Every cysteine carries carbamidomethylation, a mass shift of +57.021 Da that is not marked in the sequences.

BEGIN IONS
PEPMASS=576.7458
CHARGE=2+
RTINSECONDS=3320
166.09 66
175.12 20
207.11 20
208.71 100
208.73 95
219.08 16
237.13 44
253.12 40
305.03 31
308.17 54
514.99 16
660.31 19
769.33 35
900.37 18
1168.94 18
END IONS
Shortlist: {"VHAVDSCMSF": "99%"}
Mods: only the fixed ones | Molecular formula: C48H73N13O16S2 | Calculated mass: 1151.4740 Da | Mass error: +2.7 ppm | Share of listed intensity explained: 46% | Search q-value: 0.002 | Source protein: SPARC-like protein 1 (SPARCL1, Q14515) | Location: 427-436 | Neutral mass: 1151.477 Da | Peptide ends: one end was not made by the enzyme | Residues whose order the peaks leave open: V1-H2, V4-C7
Matched peaks: 166.09 y(1), 308.17 b(3), 237.13 b(2), 253.12 y(2), 769.33 b(7), 900.37 b(8), 219.08 int(MS)

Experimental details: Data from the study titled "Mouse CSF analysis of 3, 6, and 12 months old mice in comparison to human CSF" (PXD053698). Species in the dataset: Homo sapiens and Mus musculus. The sample: clinical group: no history of neurological disease; material: cerebrospinal fluid. The proteins were cleaved with trypsin. The fragmentation method was HCD, and the measurements were made on Q Exactive.